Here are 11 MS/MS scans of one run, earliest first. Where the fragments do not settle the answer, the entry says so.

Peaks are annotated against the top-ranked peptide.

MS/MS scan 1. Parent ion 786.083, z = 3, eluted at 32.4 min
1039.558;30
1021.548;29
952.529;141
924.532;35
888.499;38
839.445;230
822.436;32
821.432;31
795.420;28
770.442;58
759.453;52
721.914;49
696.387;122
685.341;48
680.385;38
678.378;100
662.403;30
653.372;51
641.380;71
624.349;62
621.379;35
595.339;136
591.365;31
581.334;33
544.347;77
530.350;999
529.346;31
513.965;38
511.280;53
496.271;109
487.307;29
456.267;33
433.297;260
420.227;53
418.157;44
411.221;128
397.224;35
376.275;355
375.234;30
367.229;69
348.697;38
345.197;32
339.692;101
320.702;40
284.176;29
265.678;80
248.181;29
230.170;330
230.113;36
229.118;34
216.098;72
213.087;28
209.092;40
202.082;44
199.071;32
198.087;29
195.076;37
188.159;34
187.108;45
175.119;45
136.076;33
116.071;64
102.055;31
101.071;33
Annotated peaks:
  376.28 y1+ +K(tmt)
  433.30 y2+ +G
  530.35 y3+ +P
  265.68 y3++
  759.45 y5+ +TQ
  888.50 y6+ +E
  367.23 b1+ +(tmt)-H
  496.27 b2+ +E
  595.34 b3+ +V
  696.39 b4+ +T
  348.70 b4++
  839.45 b5+ +E(me)
  420.23 b5++
  952.53 b6+ +I
  1039.56 b7+ +S
  685.34 b10++ +NTD
  641.38 y4-NH3+
  678.38 b4-H2O+
  339.69 b4-H2O++
  821.43 b5-H2O+
  411.22 b5-H2O++
  1021.55 b7-H2O+
  511.28 b7-H2O++
  924.53 a6+
  198.09 internal-NT-H2O
  202.08 internal-SN
  216.10 internal-NT
  229.12 internal-EV
  230.11 internal-TQ
  418.16 internal-SNTD
  101.07 Q immonium
  102.06 E immonium
  230.17 intact tag
  822.44 b5-H2O+ iso1
Rank 1: (tmt)-HEVTE(me)ISNTDVETQPGK(tmt)
Estimated probability: 0.90
Mods: a TMT 6/10/11-plex tag on the N-terminus, methylation on E5 and a TMT 6/10/11-plex tag on K17 | Calculated mass: 2355.2324 Da | Bond coverage: 13 of 16 | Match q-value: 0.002 | Species: Mus musculus | Residues whose order the peaks leave open: N8-D10, T13-Q14

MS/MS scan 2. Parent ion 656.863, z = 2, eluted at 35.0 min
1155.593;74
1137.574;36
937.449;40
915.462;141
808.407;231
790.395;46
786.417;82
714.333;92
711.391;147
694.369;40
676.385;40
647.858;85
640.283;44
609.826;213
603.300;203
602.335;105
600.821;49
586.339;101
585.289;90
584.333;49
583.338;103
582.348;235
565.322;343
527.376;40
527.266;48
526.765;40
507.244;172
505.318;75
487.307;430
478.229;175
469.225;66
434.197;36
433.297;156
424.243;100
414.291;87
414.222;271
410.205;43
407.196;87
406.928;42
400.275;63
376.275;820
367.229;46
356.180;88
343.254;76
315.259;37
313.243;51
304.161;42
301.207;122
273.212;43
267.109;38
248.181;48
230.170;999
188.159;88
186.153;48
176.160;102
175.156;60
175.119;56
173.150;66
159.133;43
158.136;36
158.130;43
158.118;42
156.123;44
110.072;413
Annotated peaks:
  376.28 y1+ +K(tmt)
  505.32 y2+ +E
  301.21 b1+ +(tmt)-A
  414.29 b2+ +L
  527.38 b3+ +L
  694.37 b4+ +E(ca)
  808.41 b5+ +N
  937.45 b6+ +E
  487.31 y2-H2O+
  602.34 y3-NH3+
  790.40 b5-H2O+
  273.21 a1+
  647.86 p-H2O++
  230.17 intact tag
Rank 1: (tmt)-ALLENEK(tmt), carrying a calcium ion in place of two protons (+37.947 Da) at an undetermined site
Estimated probability: 0.90
Species: Mus musculus

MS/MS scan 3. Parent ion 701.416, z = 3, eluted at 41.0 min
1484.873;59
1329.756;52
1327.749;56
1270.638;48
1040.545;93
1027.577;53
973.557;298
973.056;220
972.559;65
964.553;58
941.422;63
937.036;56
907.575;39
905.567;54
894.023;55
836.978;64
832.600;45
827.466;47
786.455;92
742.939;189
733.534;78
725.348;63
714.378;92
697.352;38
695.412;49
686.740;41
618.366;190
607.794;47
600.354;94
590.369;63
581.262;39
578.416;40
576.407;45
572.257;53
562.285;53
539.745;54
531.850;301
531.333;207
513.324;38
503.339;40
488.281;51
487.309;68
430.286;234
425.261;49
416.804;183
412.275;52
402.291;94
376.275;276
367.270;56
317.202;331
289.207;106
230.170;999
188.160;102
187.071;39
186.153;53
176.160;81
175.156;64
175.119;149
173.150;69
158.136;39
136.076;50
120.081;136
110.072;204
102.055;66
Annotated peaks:
  376.28 y1+ +K(tmt)
  733.53 y2+ +K(tmt)
  367.27 y2++
  832.60 y3+ +V
  416.80 y3++
  531.85 y5++ +TE
  1484.87 y9+
  742.94 y9++
  786.46 y10++ +S
  836.98 y11++ +T
  317.20 b1+ +(tmt)-S
  430.29 b2+ +L
  531.33 b3+ +T
  618.37 b4+ +S
  1040.55 b8+
  1270.64 b10+ +TE
  412.28 b2-H2O+
  513.32 b3-H2O+
  600.35 b4-H2O+
  289.21 a1+
  402.29 a2+
  503.34 a3+
  590.37 a4+
  695.41 p-H2O+++
  102.06 E immonium
  230.17 intact tag
Rank 1: (tmt)-SLTSPLD(-h2o)DTEVK(tmt)K(tmt)
Estimated probability: 0.45
Competing matches: (tmt)-SLTSPLDD(-h2o)TEVK(tmt)K(tmt) (confidence 0.45)
Species: Mus musculus

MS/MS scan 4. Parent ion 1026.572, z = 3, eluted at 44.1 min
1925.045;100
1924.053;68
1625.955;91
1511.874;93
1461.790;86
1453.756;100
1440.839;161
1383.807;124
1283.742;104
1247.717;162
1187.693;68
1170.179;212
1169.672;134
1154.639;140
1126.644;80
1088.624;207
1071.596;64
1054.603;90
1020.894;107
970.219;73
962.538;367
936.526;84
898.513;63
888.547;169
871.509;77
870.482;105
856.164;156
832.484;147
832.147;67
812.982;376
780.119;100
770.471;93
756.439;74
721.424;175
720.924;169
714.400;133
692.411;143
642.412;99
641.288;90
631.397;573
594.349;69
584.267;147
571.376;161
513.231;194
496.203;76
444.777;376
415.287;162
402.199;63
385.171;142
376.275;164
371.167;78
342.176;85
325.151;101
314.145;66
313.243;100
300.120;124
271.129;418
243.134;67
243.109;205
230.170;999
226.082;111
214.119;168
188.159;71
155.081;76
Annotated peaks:
  376.28 y1+ +K(tmt)
  631.40 y4+ +PGT
  888.55 y6+ +TR
  444.78 y6++
  1088.62 y8+ +AE
  1187.69 y9+ +V
  594.35 y9++
  1383.81 y11+ +PV
  692.41 y11++
  1440.84 y12+ +G
  720.92 y12++
  1511.87 y13+ +A
  756.44 y13++
  812.98 y14++ +L
  1924.05 y17+ +PSD
  962.54 y17++
  1154.64 b9+
  1453.76 b12+ +PSD
  770.47 y5-NH3+
  1071.60 y8-NH3+
  1126.64 a9+
  1020.89 p-NH3+++
  155.08 internal-GP
  214.12 internal-VN
  243.11 internal-NQ
  300.12 internal-PSD
  314.15 internal-NQA
  342.18 internal-VNQ
  371.17 internal-NQAG
  230.17 intact tag
  721.42 y12++ iso1
  1925.05 y17+ iso1
Rank 1: (tmt)-AVNQAGVGK(succ)PSDLAGPVVAETRPGTK(tmt)
Estimated probability: 0.35

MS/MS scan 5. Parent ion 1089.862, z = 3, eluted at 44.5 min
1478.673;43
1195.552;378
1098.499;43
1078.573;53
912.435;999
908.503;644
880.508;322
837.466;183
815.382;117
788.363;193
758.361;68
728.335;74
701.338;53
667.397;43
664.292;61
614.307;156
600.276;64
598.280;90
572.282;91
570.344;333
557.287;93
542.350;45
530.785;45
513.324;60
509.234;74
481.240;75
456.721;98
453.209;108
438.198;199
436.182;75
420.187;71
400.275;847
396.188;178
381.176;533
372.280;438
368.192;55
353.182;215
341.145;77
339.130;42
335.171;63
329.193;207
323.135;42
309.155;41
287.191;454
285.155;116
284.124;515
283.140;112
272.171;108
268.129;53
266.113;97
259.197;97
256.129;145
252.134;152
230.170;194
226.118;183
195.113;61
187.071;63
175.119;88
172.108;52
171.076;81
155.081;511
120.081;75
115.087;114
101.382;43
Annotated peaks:
  175.12 y1+ +R
  272.17 y2+ +P
  329.19 y3+ +G
  557.29 y5+ +PM
  614.31 y6+ +G
  701.34 y7+ +S
  758.36 y8+ +G
  815.38 y9+ +G
  912.44 y10+ +P
  456.72 y10++
  1098.50 y12+ +GE
  1195.55 y13+ +P
  598.28 y13++
  1478.67 y16+ +PGE
  788.36 y17++ +P
  287.19 b1+ +(tmt)-G
  400.28 b2+ +L
  513.32 b3+ +P(ox)
  570.34 b4+ +G
  667.40 b5+ +P
  837.47 b7+ +P(ox)G
  908.50 b8+ +A
  1078.57 b10+ +P(ox)G
  259.20 a1+
  372.28 a2+
  542.35 a4+
  880.51 a8+
  155.08 internal-GP
  171.08 internal-P(ox)G
  187.07 internal-GE
  195.11 internal-PP
  226.12 internal-PQ
  252.13 internal-GPP
  266.11 internal-PGE-H2O
  268.13 internal-P(ox)GP
  283.14 internal-GPQ
  284.12 internal-PGE
  309.16 internal-GPPG
  341.15 internal-GEPG
  381.18 internal-P(ox)GPP(ox)
  396.19 internal-P(ox)GPQ
  438.20 internal-P(ox)GPP(ox)G
  453.21 internal-P(ox)GPQG
  509.23 internal-P(ox)GPP(ox)GA
  600.28 internal-P(ox)GPQGF
  120.08 F immonium
  230.17 intact tag
Rank 1: (tmt)-GLP(ox)GPP(ox)GAP(ox)GPQGFQGPPGEPGEPGGSGPMGPR
Estimated probability: 0.75

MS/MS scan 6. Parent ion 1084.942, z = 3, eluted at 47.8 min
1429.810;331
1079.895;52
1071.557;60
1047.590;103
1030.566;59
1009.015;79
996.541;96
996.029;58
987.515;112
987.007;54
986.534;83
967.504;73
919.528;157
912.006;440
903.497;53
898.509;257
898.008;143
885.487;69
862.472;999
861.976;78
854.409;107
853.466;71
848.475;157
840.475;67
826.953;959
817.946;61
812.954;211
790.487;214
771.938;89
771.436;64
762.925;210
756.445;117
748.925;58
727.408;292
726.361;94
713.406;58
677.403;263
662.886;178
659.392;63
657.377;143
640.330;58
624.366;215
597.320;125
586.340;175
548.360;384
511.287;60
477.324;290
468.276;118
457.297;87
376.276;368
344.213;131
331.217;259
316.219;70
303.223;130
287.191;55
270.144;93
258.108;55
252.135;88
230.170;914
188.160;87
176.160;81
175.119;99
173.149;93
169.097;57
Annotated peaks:
  376.28 y1+ +K(tmt)
  477.32 y2+ +T
  548.36 y3+ +A
  677.40 y4+ +E
  790.49 y5+ +L
  919.53 y6+ +E
  1047.59 y7+ +Q
  1429.81 y11+
  331.22 b1+ +(tmt)-T
  468.28 b2+ +H
  597.32 b3+ +E
  726.36 b4+ +E
  967.50 b6+ +QL
  662.89 b7++ +K(tmt)
  727.41 b8++ +E
  762.93 b9++ +A
  826.95 b10++ +Q
  862.47 b11++ +A
  912.01 b12++ +V
  659.39 y4-H2O+
  1030.57 y7-NH3+
  817.95 b10-H2O++
  853.47 b11-H2O++
  903.50 b12-NH3++
  303.22 a1+
  169.10 internal-PA
  252.14 internal-PAT-H2O
  258.11 internal-EQ
  270.14 internal-PAT
  511.29 internal-PATLQ
  640.33 internal-PATLQE
  230.17 intact tag
Rank 1: (tmt)-THEEQLK(tmt)EAQAVPATLQELEATK(tmt) with an M+1 precursor
Estimated probability: 0.99
Mods: a TMT 6/10/11-plex tag on the N-terminus, a TMT 6/10/11-plex tag on K7 and a TMT 6/10/11-plex tag on K23 | Calculated mass: 3250.8018 Da | Bond coverage: 18 of 22 | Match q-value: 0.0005 | Species: Mus musculus | Residues whose order the peaks leave open: Q5-L6, P13-L16

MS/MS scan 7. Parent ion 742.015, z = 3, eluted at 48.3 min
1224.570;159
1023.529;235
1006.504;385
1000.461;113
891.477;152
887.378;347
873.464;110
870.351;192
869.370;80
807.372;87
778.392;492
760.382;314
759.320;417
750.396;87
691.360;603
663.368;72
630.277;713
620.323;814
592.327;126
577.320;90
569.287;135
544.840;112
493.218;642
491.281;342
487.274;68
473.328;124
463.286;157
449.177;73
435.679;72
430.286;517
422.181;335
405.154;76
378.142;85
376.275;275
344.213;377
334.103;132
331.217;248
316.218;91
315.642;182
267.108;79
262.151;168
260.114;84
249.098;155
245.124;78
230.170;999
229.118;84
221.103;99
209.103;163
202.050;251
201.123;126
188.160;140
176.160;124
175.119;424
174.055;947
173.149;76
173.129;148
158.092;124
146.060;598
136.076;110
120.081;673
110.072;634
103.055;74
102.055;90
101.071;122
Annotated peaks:
  175.12 y1+ +R
  262.15 y2+ +S
  422.18 y3+ +C(cam)
  493.22 y4+ +A
  630.28 y5+ +H
  315.64 y5++
  759.32 y6+ +E
  887.38 y7+ +Q
  1000.46 y8+ +L
  344.21 b1+ +(tmt)-N
  491.28 b2+ +F
  620.32 b3+ +E
  691.36 b4+ +A
  778.39 b5+ +S
  891.48 b6+ +L
  1006.50 b7+ +D
  1224.57 b8+ +W(diox)
  158.09 y1-NH3+
  245.12 y2-NH3+
  405.15 y3-NH3+
  869.37 y7-H2O+
  870.35 y7-NH3+
  435.68 y7-NH3++
  760.38 b5-H2O+
  873.46 b6-H2O+
  316.22 a1+
  463.29 a2+
  592.33 a3+
  663.37 a4+
  750.40 a5+
  173.13 internal-SL-CO
  201.12 internal-SL
  209.10 internal-HA
  229.12 internal-LD
  249.10 internal-EH-H2O
  267.11 internal-EH
  334.10 internal-DW(diox)
  101.07 Q immonium
  102.06 E immonium
  110.07 H immonium
  120.08 F immonium
  230.17 intact tag
Rank 1: (tmt)-NFEASLDW(diox)LQEHAC(cam)SR
Estimated probability: 0.90
Mods: a TMT 6/10/11-plex tag on the N-terminus, dioxidation on W8 and carbamidomethylation on C14 | Calculated mass: 2223.0218 Da | Bond coverage: 15 of 15 | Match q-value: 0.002 | Species: Mus musculus | Residues whose order the peaks leave open: none

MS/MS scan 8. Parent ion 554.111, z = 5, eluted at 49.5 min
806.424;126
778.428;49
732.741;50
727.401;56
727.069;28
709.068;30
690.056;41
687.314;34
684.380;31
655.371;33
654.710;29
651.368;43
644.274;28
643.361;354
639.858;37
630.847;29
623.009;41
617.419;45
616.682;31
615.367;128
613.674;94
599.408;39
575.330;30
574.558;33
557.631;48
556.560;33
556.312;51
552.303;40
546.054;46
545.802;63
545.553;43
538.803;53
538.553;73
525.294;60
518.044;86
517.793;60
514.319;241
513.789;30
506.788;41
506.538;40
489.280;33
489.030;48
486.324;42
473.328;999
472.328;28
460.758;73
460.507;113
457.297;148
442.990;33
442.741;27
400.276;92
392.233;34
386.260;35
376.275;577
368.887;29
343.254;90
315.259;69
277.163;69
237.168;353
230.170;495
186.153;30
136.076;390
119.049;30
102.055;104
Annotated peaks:
  376.28 y1+ +K(tmt)
  473.33 y2+ +P
  237.17 y2++
  616.68 y12+++
  343.25 b1+ +(tmt)-I
  400.28 b2+ +G
  457.30 b3+ +G
  514.32 b4+ +G
  643.36 b5+ +E
  806.42 b6+ +Y
  315.26 a1+
  486.32 a4+
  615.37 a5+
  778.43 a6+
  102.06 E immonium
  136.08 Y immonium
  230.17 intact tag
Rank 1: (tmt)-IGGGEYIELK(tmt)NPVIAQDPK(tmt) with a potassium ion in place of a proton (+37.956 Da); the site is not settled
Estimated probability: 0.90
Species: Mus musculus

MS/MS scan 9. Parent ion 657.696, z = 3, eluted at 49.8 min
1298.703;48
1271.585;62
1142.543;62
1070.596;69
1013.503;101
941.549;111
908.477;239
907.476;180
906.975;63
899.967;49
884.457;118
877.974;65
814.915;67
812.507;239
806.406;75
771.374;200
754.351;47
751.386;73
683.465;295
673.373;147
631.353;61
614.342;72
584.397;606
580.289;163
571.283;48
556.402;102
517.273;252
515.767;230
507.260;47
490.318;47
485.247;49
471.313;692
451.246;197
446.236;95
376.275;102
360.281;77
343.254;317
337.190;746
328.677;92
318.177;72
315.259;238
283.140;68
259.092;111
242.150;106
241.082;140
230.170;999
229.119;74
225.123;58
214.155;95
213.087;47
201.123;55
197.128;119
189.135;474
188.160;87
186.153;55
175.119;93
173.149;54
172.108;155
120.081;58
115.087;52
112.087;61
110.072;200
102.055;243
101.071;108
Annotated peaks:
  189.14 y1+ +R(me)
  318.18 y2+ +E
  446.24 y3+ +Q
  517.27 y4+ +A
  673.37 y5+ +R
  337.19 y5++
  451.25 y7++ +LD
  515.77 y8++ +E
  580.29 y9++ +E
  814.92 y13++
  343.25 b1+ +(tmt)-I
  471.31 b2+ +Q
  584.40 b3+ +L
  683.47 b4+ +V
  812.51 b5+ +E
  941.55 b6+ +E
  1070.60 b7+ +E
  1298.70 b9+ +LD
  172.11 y1-NH3+
  328.68 y5-NH3++
  771.37 y6-NH3+
  884.46 y7-NH3+
  1013.50 y8-NH3+
  1142.54 y9-NH3+
  571.28 y9-H2O++
  1271.59 y10-NH3+
  806.41 y13-NH3++
  315.26 a1+
  556.40 a3+
  201.12 internal-VE-CO
  214.16 internal-QL-CO
  229.12 internal-VE
  241.08 internal-EE-H2O
  242.15 internal-QL
  259.09 internal-EE
  485.25 internal-RAQE
  101.07 Q immonium
  102.06 E immonium
  112.09 R-NH3 immonium
  230.17 intact tag
Rank 1: (tmt)-IQLVEEELDRAQER(me)
Estimated probability: 0.60
Competing matches: (tmt)-IQLVEEELDRAQE(me)R (confidence 0.30)

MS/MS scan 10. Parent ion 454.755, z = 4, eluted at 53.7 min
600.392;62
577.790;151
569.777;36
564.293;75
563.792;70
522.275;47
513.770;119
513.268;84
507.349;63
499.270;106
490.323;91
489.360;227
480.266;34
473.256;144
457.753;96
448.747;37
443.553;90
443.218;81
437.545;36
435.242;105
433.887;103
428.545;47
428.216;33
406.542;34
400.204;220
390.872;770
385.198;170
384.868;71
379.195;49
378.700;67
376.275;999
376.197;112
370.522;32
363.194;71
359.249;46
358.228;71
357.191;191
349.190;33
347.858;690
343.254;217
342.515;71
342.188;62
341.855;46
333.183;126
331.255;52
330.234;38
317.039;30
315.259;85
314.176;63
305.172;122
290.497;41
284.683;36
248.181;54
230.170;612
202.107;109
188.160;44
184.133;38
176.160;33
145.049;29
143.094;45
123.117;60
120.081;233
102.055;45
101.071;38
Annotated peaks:
  376.28 y1+ +K(tmt)
  489.36 y2+ +I
  513.77 y6++
  343.25 b1+ +(tmt)-L
  490.32 b2+ +F
  359.25 y1-NH3+
  600.39 y3-H2O+
  315.26 a1+
  101.07 Q immonium
  102.06 E immonium
  120.08 F immonium
  230.17 intact tag
Rank 1: (tmt)-LFQTALQEEIK(tmt) plus a calcium ion in place of two protons (+37.947 Da), site not determined
Estimated probability: 0.90
Species: Mus musculus

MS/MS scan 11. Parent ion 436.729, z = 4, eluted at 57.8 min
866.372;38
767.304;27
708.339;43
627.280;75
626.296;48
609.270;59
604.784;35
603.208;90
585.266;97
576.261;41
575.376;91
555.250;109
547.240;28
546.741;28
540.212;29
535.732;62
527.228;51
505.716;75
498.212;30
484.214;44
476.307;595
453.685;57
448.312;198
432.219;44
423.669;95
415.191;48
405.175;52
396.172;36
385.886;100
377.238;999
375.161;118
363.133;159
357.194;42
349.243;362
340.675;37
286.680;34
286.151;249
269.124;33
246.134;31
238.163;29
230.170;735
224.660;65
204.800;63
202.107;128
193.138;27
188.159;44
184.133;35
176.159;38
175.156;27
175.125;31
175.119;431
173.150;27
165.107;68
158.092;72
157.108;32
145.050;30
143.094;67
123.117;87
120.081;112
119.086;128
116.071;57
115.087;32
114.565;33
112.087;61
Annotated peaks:
  175.12 y1+ +R
  432.22 y3+ +QE
  405.18 y6++ +PLE(ca)
  535.73 y8++ +FN
  585.27 y9++ +V
  377.24 b1+ +(tmt)-F
  476.31 b2+ +V
  575.38 b3+ +V
  157.11 y1-H2O+
  158.09 y1-NH3+
  286.15 y2-H2O+
  415.19 y3-NH3+
  396.17 y6-H2O++
  453.69 y7-NH3++
  576.26 y9-H2O++
  349.24 a1+
  448.31 a2+
  112.09 R-NH3 immonium
  120.08 F immonium
  230.17 intact tag
Rank 1: (tmt)-FVVVFNPLEQER, carrying a calcium ion in place of two protons (+37.947 Da) at an undetermined site
Estimated probability: 0.90

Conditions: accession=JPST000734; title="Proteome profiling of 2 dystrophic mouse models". Source organism: Mus musculus. Sample conditions: strain: C57BL/6 background; material: tibialis anterior muscle; health: mixed: healthy and Duchenne muscular dystrophy models; multiplexed genotypes: wild type, mdx, mdx52 (3 mice each); fraction: IEF fraction 58. Enzymatic digestion was performed using trypsin. Fragment spectra were generated by HCD and measured on Q Exactive.